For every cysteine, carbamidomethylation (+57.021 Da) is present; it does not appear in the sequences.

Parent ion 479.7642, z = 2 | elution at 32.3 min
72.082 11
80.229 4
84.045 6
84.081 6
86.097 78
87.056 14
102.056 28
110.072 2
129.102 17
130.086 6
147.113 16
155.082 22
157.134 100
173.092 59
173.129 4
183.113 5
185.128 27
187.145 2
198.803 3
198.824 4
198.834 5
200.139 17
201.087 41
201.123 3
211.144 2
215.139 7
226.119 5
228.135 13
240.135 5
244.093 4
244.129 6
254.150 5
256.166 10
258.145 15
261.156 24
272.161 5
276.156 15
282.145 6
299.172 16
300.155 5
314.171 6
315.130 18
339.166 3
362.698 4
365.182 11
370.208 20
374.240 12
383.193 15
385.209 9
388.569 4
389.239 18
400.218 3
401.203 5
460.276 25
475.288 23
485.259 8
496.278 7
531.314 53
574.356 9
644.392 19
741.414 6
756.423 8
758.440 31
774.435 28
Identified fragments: y1 at 147.113 | y2 at 276.156 | y3 at 389.239 | y4 at 460.276 | y5 at 531.314 | y6 at 644.392 | y7 at 758.440 | b2 at 201.087 | b3 at 315.130 | y1-18 at 129.102 | y1-17 at 130.086 | y2-18 at 258.145 | y7-17 at 741.414 | a2 at 173.092 | internal NI-28 at 200.139 | internal NI at 228.135 | internal EN at 244.093 | internal IAA at 256.166 | internal NIA at 299.172 | internal NIAA at 370.208 | Imm-E-18 at 84.045 | Imm-K-17 at 84.081 | Imm-L/I at 86.097 | Imm-N at 87.056 | Imm-E at 102.056
Leading candidate: AENIAALEK, 99%
Mods: none; Chemical formula: C41H71N11O15; Calculated monoisotopic mass: 957.5131 Da; Mass error: +0.8 ppm; Matched intensity: 57%; Source protein: Formate--tetrahydrofolate ligase (fhs, A0A0B7GWW1); Observed mass: 957.514 Da; Stretches of unproven order: A1-E2
Apparently also in the isolation window: AIEAVTINK/2 at m/z 479.78, with b2 at 185.128 | y2 at 261.156 | b3 at 314.171 | y3 at 374.240 | b4 at 385.209 | y4 at 475.288 | y5 at 574.356 | y7 at 774.435

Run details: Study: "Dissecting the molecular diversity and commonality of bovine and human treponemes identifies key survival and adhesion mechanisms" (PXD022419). Digest: trypsin. Run on Q Exactive.